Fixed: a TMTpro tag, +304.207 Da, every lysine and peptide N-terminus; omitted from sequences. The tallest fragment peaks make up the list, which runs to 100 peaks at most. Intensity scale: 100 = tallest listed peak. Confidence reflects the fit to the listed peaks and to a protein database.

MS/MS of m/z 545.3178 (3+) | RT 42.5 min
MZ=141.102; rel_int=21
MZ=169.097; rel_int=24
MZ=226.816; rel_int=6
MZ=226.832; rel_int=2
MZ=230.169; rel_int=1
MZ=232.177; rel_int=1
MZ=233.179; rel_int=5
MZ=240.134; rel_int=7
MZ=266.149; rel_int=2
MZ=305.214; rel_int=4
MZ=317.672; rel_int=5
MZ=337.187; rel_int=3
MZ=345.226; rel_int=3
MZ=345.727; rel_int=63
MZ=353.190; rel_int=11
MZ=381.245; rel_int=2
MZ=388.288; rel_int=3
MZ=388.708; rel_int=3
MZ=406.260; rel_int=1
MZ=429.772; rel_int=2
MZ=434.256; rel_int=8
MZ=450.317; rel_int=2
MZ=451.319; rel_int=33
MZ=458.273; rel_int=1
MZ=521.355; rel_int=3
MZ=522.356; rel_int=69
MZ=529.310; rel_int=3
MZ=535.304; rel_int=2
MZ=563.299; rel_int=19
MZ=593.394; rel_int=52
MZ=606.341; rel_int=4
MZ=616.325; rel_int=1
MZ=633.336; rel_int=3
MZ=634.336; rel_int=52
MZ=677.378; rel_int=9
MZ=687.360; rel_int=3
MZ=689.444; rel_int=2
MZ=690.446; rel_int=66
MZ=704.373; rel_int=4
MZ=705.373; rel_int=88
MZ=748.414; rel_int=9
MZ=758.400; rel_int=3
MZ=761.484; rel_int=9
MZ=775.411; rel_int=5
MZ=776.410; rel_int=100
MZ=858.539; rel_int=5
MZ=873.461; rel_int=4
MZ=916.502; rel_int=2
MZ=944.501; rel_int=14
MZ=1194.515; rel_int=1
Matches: {"Q[Deamidated]EAAAPAPAAK": "very strong, 99%"}
Calculated monoisotopic mass: 1632.9332 Da; Mass error: -1.0 ppm; Intensity explained: 92%; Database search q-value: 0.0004; Measured neutral mass: 1632.932 Da
Assignments: internal AP-CO at 141.102; internal AP at 169.097; internal AAP at 240.134; internal PAP at 266.149; tag ion at 305.214; internal APAP at 337.187; y4^2 at 345.727; y5^2 at 381.245; a1 at 406.260; y6^2 at 429.772; b1 at 434.256; y1 at 451.319; y2 at 522.356; a2 at 535.304; b2 at 563.299; y3 at 593.394; a3 at 606.341; b3-H2O at 616.325; b3 at 634.336; a4 at 677.378; b4-H2O at 687.360; y4 at 690.446; b4 at 705.373; a5 at 748.414; b5-H2O at 758.400; y5 at 761.484; b5 at 776.410; y6 at 858.539; b6 at 873.461; a7 at 916.502; b7 at 944.501

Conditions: Digest: trypsin. Source instrument: Orbitrap Fusion Lumos.